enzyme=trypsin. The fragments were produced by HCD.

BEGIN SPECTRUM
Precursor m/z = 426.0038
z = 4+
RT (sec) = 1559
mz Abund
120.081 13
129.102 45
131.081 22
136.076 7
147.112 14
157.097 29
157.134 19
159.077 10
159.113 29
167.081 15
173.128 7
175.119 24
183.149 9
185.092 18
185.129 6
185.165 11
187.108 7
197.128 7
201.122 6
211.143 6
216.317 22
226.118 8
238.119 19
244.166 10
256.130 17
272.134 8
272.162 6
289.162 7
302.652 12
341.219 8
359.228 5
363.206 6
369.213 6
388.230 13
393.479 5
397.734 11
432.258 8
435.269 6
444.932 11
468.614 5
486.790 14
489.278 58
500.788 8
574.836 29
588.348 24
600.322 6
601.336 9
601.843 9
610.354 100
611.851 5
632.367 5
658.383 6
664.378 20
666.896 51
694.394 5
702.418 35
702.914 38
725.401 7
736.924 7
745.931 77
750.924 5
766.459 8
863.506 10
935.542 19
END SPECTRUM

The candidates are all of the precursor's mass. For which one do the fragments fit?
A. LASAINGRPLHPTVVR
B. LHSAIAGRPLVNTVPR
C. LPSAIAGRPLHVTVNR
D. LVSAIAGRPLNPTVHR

Answer: C
Matched ions (b and y): 3 for A, 1 for B, 20 for C and 1 for D.

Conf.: 0.99
Annotation:
y1	175.119
y2	289.162
y3	388.230
y4	489.278
y5	588.348
y6	725.401
y6^2+	363.206
y8	935.542
y10^2+	574.836
y12^2+	666.896
y12^3+	444.932
y13^2+	702.418
y13^3+	468.614
y14^2+	745.931
y15^4+	397.734
b2	211.143
b4	369.213
b7	610.354
b8	766.459
b9	863.506
b9^2+	432.258
y2-NH3	272.134
y11-NH3^2+	601.843
y12-NH3^2+	658.383
y14-H2O^2+	736.924
a2	183.149
a4	341.219
SA-CO internal	131.081
PS-CO internal	157.097
AI-CO internal	157.134
SA internal	159.077
PS-H2O internal	167.081
VT-CO internal	173.128
PS internal	185.092
AI internal	185.129
VT internal	201.122
PSA-H2O internal	238.119
PSA internal	256.130
SAI internal	272.162
y13^2+ M+1	702.914